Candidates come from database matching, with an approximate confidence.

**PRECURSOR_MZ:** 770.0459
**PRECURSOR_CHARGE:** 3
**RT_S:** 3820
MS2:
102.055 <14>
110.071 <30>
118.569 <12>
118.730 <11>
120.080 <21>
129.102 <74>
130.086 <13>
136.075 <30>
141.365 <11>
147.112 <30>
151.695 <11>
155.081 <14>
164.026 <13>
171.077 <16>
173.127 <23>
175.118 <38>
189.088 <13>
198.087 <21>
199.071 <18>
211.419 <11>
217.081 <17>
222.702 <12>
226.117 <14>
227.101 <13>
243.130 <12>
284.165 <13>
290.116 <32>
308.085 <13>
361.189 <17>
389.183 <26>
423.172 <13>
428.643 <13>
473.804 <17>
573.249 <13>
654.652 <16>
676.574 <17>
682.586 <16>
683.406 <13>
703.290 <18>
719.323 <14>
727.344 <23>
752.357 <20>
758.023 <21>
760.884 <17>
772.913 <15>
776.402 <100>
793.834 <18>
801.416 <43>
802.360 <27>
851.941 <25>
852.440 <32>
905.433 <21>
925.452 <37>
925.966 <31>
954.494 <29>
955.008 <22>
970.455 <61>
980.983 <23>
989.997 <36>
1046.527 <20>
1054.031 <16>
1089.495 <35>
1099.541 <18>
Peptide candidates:
* ESIEM(ox)TGPVHIKPAPEAN(deam)GWK - 80%
Precursor neutral mass: 2307.116 Da
Peak identities:
102.055: a1
110.071: H immonium
129.102: y1-H2O
130.086: y1-NH3
147.112: y1
189.088: a2
199.071: b2-H2O
217.081: b2
772.913: y14²⁺
801.416: y15²⁺
802.360: y7
851.941: y16²⁺
852.440: y16²⁺+i
925.452: y17²⁺
970.455: y9
980.983: y18-H2O²⁺
989.997: y18²⁺
1046.527: y19²⁺

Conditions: Organism of origin: Marchantia polymorpha. Recorded for this sample: run type: fraction series; material: thallus with rhizoids; pooled conditions: Tak-1, Tak-2, Mpfer-1, Mpmri-1; extract: strong cation exchange fractionation; fraction: SCX fraction 8. Protein cleavage by trypsin. Instrument and fragmentation method: Q Exactive Plus, HCD.